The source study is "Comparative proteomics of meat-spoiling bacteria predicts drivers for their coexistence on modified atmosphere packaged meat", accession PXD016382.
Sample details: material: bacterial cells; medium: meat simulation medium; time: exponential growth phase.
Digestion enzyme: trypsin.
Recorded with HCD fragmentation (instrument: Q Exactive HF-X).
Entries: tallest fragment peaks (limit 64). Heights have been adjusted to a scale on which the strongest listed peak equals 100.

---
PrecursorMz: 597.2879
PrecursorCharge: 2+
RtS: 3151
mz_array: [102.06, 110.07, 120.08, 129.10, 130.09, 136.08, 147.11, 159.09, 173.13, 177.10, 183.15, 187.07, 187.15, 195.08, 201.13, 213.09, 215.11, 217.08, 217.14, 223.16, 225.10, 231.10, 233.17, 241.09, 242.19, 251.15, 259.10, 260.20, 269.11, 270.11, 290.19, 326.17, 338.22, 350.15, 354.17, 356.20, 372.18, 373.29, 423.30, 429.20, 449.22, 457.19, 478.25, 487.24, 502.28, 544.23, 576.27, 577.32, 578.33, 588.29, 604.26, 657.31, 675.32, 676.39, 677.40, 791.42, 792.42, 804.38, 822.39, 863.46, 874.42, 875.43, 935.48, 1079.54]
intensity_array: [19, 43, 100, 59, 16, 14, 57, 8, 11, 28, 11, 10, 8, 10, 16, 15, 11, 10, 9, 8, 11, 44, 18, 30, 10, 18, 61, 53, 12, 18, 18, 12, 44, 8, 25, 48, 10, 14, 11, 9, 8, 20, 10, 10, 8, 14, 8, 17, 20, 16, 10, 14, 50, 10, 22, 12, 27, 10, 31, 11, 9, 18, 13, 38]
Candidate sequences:
* EELFSTMHSL	99%
Precursor error: +14.9 ppm; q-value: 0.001; Protein: UPF0237 protein RAK27_07595 (RAK27_07595, A0AAW9JPZ4); Protein positions: 80-89; Species: Carnobacterium maltaromaticum
Annotation:
- 102.06: a1
- 110.07: imm(H)
- 120.08: imm(F)
- 201.13: y2-18
- 225.10: internal HS
- 231.10: a2
- 241.09: b2-18
- 259.10: b2
- 269.11: internal MH
- 354.17: b3-18
- 356.20: y3
- 372.18: b3
- 457.19: internal STMH
- 487.24: y4
- 588.29: y5
- 657.31: y6-18
- 675.32: y6
- 804.38: y7-18
- 822.39: y7
- 935.48: y8